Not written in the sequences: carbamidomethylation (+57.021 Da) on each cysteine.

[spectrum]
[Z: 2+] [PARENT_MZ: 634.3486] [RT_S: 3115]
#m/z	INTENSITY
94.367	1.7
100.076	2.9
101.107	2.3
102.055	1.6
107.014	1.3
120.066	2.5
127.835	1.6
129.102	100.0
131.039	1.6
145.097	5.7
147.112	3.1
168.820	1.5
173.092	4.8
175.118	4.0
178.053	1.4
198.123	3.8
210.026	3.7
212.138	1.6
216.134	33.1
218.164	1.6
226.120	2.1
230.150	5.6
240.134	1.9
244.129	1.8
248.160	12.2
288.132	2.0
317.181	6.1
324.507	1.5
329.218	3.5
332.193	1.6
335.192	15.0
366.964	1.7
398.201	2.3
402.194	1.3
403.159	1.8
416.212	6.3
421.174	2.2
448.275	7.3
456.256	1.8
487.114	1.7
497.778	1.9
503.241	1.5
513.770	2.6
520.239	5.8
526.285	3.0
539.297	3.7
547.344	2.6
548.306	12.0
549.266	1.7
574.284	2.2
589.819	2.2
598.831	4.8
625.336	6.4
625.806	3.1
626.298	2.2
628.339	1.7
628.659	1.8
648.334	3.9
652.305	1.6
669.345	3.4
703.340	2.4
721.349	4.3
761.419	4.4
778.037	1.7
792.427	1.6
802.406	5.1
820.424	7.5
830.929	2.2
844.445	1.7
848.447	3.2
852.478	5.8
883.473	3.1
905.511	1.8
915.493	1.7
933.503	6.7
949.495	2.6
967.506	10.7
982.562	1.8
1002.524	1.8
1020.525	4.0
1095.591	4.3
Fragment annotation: 335.192 y3, 248.160 y2, 548.306 y10^2, 967.506 y9, 820.424 b8, 448.275 y4, 933.503 b9, 625.336 parent-H2O^2, 416.212 b4, 317.181 y3-H2O, 852.478 y8, 145.097 a2, 230.150 y2-H2O, 802.406 b8-H2O, 173.092 b2, 598.831 y11^2, 1095.591 y10, 721.349 b7, 1020.525 b10, 539.297 y10-H2O^2, 329.218 int ISK, 547.344 y5, 949.495 y9-H2O, 120.066 y1, 703.340 b7-H2O, 398.201 b4-H2O, 101.107 immonium K, 421.174 int DGTF, 574.284 b6, 589.819 y11-H2O^2, 905.511 a9, 1002.524 b10-H2O, 915.493 b9-H2O, 102.055 y1-H2O, 792.427 a8, 402.194 b8-NH3^2
Match: ATKDGTFVISKT, probability 99%
Mods: none; Monoisotopic mass: 1266.6820 Da; Error: +0.5 ppm; Cleavages seen: 10 of 11; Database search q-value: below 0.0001; Protein: Phosphatidylglycerophosphatase and protein-tyrosine phosphatase 1 (PTPMT1, Q8WUK0); Location: 190-201; Organism: Homo sapiens; Measured neutral mass: 1266.683 Da; Order taken from the database: G5-T6

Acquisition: Species listed for the study: Homo sapiens and Mus musculus. Protein cleavage by trypsin. Measurements were performed with Q Exactive as the instrument.